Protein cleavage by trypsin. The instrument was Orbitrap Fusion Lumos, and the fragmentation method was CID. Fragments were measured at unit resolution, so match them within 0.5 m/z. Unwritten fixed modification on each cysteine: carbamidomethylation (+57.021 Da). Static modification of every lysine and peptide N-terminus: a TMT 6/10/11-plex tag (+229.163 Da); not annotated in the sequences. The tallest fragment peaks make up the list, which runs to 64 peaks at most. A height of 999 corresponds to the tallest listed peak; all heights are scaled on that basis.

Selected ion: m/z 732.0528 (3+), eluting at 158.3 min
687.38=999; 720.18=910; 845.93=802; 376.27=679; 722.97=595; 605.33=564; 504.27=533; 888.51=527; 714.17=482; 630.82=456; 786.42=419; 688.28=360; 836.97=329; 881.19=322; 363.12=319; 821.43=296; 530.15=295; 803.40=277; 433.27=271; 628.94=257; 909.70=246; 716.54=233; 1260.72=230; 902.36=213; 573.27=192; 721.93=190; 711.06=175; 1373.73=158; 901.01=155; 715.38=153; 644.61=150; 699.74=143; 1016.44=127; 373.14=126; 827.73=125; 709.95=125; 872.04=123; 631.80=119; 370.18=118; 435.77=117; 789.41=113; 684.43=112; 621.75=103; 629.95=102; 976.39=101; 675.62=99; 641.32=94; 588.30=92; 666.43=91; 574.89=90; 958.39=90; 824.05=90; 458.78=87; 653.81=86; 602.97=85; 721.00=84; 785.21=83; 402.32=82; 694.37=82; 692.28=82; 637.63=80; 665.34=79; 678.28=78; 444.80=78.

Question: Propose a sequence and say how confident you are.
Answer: {"SELETVQEDLSETQK": "99%"}

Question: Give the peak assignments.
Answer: 376.27 is y1, 504.27 is y2, 605.33 is y3, 821.43 is y5, 653.81 is y9^2, 789.41 is b5, 888.51 is b6, 444.80 is b6^2, 1016.44 is b7, 573.27 is b8^2, 1260.72 is b9, 630.82 is b9^2, 1373.73 is b10, 687.38 is b10^2, 845.93 is b13^2, 588.30 is y3-NH3, 803.40 is y5-H2O, 694.37 is y10-H2O^2, 621.75 is b9-H2O^2, 678.28 is b10-H2O^2, 721.93 is b11-H2O^2, 786.42 is b12-H2O^2, 836.97 is b13-H2O^2, 901.01 is b14-H2O^2

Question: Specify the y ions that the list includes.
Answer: y1, y2, y3, y5 and y9.

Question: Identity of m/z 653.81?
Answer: At m/z 653.81 the ion is y9^2, which denotes the last 9 residues (QEDLSETQK), charge 2+.